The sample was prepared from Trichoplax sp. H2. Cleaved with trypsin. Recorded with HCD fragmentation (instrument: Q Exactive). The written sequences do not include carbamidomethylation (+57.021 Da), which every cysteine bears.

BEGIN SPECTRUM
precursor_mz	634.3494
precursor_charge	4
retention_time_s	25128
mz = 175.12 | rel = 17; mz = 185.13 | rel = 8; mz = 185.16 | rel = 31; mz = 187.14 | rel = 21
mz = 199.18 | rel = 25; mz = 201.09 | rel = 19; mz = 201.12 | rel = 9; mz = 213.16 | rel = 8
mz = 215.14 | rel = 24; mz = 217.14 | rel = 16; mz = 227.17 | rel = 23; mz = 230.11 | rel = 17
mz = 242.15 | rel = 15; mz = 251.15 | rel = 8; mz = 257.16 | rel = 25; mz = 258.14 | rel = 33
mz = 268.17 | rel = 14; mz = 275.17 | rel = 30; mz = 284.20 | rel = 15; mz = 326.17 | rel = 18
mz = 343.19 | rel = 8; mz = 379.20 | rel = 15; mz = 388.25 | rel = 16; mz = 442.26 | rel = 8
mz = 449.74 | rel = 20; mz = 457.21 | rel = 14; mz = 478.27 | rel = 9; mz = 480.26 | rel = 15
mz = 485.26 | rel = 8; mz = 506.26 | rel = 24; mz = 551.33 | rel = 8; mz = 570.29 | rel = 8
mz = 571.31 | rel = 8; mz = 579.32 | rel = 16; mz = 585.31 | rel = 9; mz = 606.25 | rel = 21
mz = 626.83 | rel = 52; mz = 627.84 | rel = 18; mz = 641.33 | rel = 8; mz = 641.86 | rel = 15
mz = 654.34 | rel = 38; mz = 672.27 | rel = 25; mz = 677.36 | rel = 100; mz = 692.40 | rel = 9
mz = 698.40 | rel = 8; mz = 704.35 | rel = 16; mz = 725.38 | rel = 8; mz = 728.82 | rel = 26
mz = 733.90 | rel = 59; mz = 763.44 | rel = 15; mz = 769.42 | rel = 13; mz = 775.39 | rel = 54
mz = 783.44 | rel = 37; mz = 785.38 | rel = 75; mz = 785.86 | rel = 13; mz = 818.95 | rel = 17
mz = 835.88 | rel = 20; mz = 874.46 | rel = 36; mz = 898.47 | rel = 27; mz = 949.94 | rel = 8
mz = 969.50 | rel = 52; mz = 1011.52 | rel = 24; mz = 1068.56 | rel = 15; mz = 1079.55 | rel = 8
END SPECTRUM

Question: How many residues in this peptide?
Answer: 24 residues.

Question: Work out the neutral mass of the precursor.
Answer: It comes to 2533.368 Da, via (m/z − 1.00728) × 4.

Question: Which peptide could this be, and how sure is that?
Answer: AEKPDIMLAVITGALHVASNDIQK (99%)

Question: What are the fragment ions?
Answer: 275.17 y2, 388.25 y3, 704.35 y6, 775.39 y7, 874.46 y8, 1011.52 y9, 506.26 y9++, 626.83 y12++, 677.36 y13++, 733.90 y14++, 783.44 y15++, 818.95 y16++, 201.09 b2, 654.34 b6, 785.38 b7, 898.47 b8, 449.74 b8++, 969.50 b9, 485.26 b9++, 1068.56 b10, 641.86 b12++, 257.16 y2-H2O, 258.14 y2-NH3, 379.20 y7-H2O++, 725.38 y14-NH3++, 185.13 int LA, 185.16 int VI-CO, 187.14 int IT-CO, 213.16 int VI, 215.14 int IT, 230.11 int TGA, 242.15 int IQ, 251.15 int LH, 284.20 int LAV, 326.17 int PDI, 343.19 int ITGA, 457.21 int PDIM, 570.29 int PDIML, 641.33 int PDIMLA

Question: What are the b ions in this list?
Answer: b2, b6, b7, b8, b9, b10 and b12.